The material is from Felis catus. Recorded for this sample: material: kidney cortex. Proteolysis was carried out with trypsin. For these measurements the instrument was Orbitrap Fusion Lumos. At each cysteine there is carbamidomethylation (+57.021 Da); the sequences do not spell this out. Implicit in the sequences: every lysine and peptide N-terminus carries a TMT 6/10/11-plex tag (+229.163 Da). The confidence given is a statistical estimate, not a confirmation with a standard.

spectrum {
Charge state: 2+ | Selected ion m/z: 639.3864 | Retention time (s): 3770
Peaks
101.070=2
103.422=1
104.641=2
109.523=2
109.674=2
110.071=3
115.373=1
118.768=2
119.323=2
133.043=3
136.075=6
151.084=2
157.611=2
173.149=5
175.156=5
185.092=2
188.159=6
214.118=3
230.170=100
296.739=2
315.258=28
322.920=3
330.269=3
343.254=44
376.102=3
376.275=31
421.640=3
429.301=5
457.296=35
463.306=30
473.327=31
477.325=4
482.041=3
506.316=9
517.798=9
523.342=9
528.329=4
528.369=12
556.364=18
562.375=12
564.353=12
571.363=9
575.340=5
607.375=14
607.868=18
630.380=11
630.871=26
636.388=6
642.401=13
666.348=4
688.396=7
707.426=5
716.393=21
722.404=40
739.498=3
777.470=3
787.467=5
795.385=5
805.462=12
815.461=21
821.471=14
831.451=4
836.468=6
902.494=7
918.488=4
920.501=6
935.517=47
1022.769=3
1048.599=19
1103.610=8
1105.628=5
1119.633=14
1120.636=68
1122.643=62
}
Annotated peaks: 376.275 is y_1, 463.306 is y_2, 562.375 is y_3, 722.404 is y_4, 821.471 is y_5, 935.517 is y_6, 343.254 is b_1, 457.296 is b_2, 556.364 is b_3, 716.393 is b_4, 815.461 is b_5, 902.494 is b_6, 918.488 is y_6-NH3, 315.258 is a_1, 429.301 is a_2, 528.369 is a_3, 688.396 is a_4, 787.467 is a_5, 630.380 is prec-H2O++, 630.871 is prec-NH3++, 214.118 is NV internal, 133.043 is Imm-C(cam), 230.170 is cleaved tag
Best match: LNVCVSK
Posterior probability: 99%
PTMs: only the fixed ones | Calculated monoisotopic mass: 1276.7579 Da | Precursor error: +0.3 ppm | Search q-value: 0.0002 | Observed mass: 1276.758 Da